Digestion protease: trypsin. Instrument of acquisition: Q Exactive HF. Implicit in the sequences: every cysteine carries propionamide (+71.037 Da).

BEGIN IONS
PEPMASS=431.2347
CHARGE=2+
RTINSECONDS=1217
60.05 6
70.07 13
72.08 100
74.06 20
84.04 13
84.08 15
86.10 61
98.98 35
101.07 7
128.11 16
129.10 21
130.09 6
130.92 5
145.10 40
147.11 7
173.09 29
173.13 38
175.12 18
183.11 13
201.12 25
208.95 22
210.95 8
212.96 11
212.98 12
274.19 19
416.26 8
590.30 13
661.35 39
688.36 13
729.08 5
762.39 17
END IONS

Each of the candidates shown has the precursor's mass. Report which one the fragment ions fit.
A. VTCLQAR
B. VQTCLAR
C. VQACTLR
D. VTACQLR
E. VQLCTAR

VTACQLR, labeled D.

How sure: good
Assignments: 72.08 = imm V; 86.10 = imm L/I; 145.10 = internal TA-28; 661.35 = y5; 173.13 = a2; 173.09 = internal TA; 201.12 = b2; 74.06 = imm T; 175.12 = y1; 762.39 = y6; 183.11 = b2-18; 590.30 = y4; 84.04 = imm Q-17; 416.26 = y3; 101.07 = imm Q